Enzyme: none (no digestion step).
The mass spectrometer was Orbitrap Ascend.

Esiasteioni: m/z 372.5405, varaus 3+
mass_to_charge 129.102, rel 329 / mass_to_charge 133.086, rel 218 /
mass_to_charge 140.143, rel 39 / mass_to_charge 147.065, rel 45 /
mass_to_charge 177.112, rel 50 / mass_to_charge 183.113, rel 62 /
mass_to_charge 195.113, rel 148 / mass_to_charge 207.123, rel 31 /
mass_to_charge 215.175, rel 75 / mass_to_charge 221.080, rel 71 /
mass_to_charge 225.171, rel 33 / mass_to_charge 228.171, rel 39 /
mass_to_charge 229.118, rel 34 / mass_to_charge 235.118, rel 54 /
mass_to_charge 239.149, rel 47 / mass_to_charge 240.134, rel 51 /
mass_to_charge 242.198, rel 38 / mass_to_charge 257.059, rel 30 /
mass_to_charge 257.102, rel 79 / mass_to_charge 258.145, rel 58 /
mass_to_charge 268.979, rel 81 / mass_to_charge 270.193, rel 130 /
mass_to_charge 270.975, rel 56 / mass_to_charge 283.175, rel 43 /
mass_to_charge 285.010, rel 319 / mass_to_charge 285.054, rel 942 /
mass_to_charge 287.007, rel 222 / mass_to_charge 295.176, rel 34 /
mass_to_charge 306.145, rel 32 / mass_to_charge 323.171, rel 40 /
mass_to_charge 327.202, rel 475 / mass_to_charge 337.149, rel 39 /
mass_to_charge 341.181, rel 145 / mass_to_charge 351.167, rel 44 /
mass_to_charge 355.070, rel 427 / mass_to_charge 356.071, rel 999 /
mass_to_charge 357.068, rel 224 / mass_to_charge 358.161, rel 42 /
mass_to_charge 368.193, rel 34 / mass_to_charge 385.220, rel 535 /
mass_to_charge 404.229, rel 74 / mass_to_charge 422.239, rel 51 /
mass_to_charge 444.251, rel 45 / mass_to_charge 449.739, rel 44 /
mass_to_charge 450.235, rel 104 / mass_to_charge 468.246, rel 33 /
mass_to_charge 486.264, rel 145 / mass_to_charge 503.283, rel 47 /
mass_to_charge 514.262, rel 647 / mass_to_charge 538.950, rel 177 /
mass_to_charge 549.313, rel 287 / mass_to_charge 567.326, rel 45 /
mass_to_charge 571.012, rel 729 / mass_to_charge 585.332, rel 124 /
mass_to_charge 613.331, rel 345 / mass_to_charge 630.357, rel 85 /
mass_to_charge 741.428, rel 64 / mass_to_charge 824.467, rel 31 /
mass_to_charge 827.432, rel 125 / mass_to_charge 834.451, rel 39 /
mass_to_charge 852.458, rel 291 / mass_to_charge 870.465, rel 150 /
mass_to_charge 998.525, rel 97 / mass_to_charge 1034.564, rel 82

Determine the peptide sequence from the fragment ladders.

Since the precursor at m/z 372.5405 has charge 3+, its neutral mass is 1114.600 Da.

b ions, from the N-terminus, starting at a proton (1.007):
b2 270.193: +269.186 = tentatively L/I + R, order unknown
b3 385.220: +115.027 = D
b4 514.262: +129.042 = E
b5 613.331: +99.069 = V
b6 741.428: +128.097 = K
b7 870.465: +129.037 = E
b8 998.525: +128.060 = Q
Delta (MH+ - H2O - last b): 99.07 = V

Combined: {269.186}DEVKEQV. These steps give only the mass of each gap.

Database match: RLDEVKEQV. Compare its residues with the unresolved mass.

RL weighs 269.185, for the gap of 269.186.
Whole peptide: calculated 1114.598 Da, measured 1114.600.

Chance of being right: 99%
Matched peaks:
* 514.262 = b4
* 385.220 = b3
* 613.331 = b5
* 852.458 = b7-H2O
* 870.465 = b7
* 486.264 = a4
* 270.193 = b2
* 585.332 = a5
* 998.525 = b8
* 741.428 = b6
* 503.283 = y4
* 358.161 = y3-NH3
* 242.198 = a2
* 368.193 = b3-NH3
* 229.118 = y2-NH3